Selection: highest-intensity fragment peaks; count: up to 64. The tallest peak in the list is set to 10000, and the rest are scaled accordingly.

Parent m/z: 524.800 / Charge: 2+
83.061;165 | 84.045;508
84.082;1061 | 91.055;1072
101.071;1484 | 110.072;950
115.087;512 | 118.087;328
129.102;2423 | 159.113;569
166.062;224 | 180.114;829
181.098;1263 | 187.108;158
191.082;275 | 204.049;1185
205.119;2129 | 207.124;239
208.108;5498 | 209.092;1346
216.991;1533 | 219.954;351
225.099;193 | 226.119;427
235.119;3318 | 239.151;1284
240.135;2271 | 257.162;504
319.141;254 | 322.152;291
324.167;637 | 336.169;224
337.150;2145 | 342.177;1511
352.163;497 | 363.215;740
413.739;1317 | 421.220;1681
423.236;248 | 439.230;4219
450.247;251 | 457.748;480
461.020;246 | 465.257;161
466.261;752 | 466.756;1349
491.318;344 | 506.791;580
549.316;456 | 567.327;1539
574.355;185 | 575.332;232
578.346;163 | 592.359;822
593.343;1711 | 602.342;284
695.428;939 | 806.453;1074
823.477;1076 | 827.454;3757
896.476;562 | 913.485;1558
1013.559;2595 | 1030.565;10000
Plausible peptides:
#1 QPQKKPHSV (0.99)
Mods: none | Elemental formula: C46H77N15O13 | Calculated monoisotopic mass: 1047.5825 Da | Backbone bonds with an ion: 7 of 8 | Protein's organism: Homo sapiens | Neutral mass: 1047.585 Da
Marked peaks: 118.087 [y1]; 205.119 [y2]; 342.177 [y3]; 439.230 [y4]; 567.327 [y5]; 695.428 [y6]; 823.477 [y7]; 226.119 [b2]; 466.261 [b8++]; 187.108 [y2-H2O]; 324.167 [y3-H2O]; 421.220 [y4-H2O]; 549.316 [y5-H2O]; 806.453 [y7-NH3]; 208.108 [b2-H2O]; 209.092 [b2-NH3]; 336.169 [b3-H2O]; 337.150 [b3-NH3]; 592.359 [b5-H2O]; 593.343 [b5-NH3]; 827.454 [b7-NH3]; 413.739 [b7-H2O++]; 457.748 [b8-NH3++]; 101.071 [a1]; 207.124 [internal PH-CO]; 225.099 [internal HS]; 235.119 [internal PH]; 257.162 [internal QK]; 322.152 [internal PHS]; 363.215 [internal KPH]; 450.247 [internal KPHS]; 84.045 [immonium Q-NH3]; 84.082 [immonium K-NH3]; 110.072 [immonium H]

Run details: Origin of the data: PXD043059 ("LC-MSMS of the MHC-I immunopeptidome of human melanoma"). Biological source: Homo sapiens. Sample details: extract: MHC class I immunoprecipitated peptides. Protease digestion: not performed. Which instrument? orbitrap.